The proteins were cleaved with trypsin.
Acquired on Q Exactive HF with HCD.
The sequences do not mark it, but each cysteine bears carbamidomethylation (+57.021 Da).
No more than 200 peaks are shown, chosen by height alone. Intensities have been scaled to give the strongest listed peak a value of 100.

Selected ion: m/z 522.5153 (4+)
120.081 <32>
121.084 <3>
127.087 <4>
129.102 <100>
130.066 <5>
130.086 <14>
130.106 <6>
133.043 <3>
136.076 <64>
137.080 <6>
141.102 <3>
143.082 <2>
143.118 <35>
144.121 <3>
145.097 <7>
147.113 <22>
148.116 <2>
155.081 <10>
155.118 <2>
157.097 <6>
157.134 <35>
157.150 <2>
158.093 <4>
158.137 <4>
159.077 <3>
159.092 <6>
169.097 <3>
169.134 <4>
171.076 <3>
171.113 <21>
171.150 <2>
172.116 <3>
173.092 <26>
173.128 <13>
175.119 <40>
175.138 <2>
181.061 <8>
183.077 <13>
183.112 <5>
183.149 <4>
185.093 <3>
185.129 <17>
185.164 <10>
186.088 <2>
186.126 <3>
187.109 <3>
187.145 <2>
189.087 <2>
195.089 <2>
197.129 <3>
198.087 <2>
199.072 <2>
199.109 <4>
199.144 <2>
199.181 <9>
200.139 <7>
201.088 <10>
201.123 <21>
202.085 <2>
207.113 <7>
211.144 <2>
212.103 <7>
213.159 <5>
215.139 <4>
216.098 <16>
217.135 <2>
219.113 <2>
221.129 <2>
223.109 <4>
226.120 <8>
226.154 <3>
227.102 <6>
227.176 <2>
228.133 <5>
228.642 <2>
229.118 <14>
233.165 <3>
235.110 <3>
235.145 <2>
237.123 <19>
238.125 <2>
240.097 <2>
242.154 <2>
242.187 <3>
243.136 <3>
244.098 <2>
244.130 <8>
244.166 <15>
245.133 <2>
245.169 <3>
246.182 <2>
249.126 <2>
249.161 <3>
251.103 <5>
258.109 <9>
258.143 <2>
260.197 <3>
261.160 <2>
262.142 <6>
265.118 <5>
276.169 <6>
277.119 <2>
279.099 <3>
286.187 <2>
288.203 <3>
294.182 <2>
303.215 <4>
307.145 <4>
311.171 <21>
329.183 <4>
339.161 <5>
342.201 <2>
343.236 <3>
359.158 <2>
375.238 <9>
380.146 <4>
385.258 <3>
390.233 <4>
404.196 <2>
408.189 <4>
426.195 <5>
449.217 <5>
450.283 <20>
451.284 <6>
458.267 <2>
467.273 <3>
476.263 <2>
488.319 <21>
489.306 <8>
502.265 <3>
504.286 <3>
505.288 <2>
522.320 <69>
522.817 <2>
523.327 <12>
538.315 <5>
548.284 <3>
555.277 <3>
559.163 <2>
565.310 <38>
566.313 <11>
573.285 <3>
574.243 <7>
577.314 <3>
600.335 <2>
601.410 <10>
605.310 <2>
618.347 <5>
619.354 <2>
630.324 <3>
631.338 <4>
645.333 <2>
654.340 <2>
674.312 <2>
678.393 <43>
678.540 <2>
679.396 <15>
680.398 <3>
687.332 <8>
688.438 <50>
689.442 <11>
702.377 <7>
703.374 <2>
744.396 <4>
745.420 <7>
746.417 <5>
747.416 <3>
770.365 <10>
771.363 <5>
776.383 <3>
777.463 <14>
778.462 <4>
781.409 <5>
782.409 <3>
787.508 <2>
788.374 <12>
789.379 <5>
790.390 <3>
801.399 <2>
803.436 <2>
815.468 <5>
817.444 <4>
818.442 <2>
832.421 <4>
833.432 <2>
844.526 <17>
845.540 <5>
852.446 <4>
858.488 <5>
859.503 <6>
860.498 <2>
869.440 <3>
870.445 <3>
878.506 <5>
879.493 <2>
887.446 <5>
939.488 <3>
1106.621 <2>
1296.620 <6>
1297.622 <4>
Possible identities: {"VATYDLKPEMSAYEVKDK": "secure, 99%"}
Modifications: none
Chemical formula: C93H147N21O31S
Precursor error: +1.4 ppm
Cleavages seen: 10 of 17
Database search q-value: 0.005
Matched peaks: 147.113 (y1), 262.142 (y2), 390.233 (y3), 489.306 (y4), 618.347 (y5), 781.409 (y6), 852.446 (y7), 939.488 (y8), 1296.620 (y11), 171.113 (b2), 129.102 (y1-H2O), 130.086 (y1-NH3), 244.130 (y2-H2O), 187.109 (y3-NH3++), 600.335 (y5-H2O), 143.118 (a2), 244.166 (a3), 136.076 (immonium Y), 130.106 (y1-H2O iso1), 137.080 (immonium Y iso1), 144.121 (a2 iso1), 148.116 (y1 iso1), 172.116 (b2 iso1), 245.133 (y2-H2O iso1), 245.169 (a3 iso1), 619.354 (y5 iso1), 782.409 (y6 iso1), 1297.622 (y11 iso1)